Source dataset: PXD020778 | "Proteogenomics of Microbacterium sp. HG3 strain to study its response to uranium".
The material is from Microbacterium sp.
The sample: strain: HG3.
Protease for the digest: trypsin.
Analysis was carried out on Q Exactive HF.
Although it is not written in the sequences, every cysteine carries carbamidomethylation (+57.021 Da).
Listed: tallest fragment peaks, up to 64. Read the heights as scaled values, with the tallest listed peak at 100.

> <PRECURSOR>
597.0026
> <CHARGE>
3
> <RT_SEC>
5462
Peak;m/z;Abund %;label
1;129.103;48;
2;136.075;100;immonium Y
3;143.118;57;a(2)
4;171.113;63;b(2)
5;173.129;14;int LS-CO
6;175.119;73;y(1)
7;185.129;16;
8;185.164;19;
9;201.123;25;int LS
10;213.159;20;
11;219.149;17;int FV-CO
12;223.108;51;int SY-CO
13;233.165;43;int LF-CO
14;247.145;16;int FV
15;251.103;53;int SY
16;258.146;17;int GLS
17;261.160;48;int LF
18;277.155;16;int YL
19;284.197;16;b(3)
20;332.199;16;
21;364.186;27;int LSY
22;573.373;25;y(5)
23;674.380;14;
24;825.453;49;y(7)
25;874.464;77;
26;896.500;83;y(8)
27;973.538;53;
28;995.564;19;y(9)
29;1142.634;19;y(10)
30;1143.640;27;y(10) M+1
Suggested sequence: LGLSYLFVAHDLSVVR
Estimated probability: 50%
Other candidates: LGISYLFVAHDLSVVR [50%]
I/L variants: identical fragment masses.
Precursor neutral mass: 1787.986 Da